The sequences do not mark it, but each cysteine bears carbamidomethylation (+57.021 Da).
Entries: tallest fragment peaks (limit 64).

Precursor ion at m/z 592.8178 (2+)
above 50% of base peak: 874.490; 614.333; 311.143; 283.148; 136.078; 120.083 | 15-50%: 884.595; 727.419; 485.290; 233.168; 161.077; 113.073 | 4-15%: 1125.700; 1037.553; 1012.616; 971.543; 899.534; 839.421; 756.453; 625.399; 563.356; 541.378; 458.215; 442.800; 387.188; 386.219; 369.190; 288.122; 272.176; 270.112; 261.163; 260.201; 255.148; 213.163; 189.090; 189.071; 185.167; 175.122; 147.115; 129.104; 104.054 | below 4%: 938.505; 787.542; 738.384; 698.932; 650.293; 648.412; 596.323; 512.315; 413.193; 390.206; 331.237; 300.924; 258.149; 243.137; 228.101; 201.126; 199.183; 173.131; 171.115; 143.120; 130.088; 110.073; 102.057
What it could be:
1) FYFIEVNPR | near certain
Modifications: none; Chemical formula: C58H81N13O14; Error: +15.6 ppm; Order not fixed by the main ion series: none
Peak annotations: 175.122 y1; 272.176 y2; 386.219 y3; 485.290 y4; 614.333 y5; 727.419 y6; 874.490 y7; 1037.553 y8; 311.143 b2; 458.215 b3; 255.148 y2-NH3; 369.190 y3-NH3; 596.323 y5-H2O; 283.148 a2; 233.168 FI-CO internal; 243.137 IE internal; 261.163 FI internal; 390.206 FIE internal; 102.057 immonium E; 120.083 immonium F; 136.078 immonium Y

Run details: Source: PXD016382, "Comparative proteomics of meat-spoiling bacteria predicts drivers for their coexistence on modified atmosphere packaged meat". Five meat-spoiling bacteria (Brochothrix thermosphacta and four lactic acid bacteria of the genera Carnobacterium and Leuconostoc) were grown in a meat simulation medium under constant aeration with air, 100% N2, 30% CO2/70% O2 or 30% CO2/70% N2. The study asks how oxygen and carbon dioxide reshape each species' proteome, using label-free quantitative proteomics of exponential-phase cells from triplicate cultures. Sample details: material: bacterial cells; medium: meat simulation medium; time: exponential growth phase. Protease: trypsin. For these measurements the instrument was Q Exactive HF-X and fragmentation was done by HCD.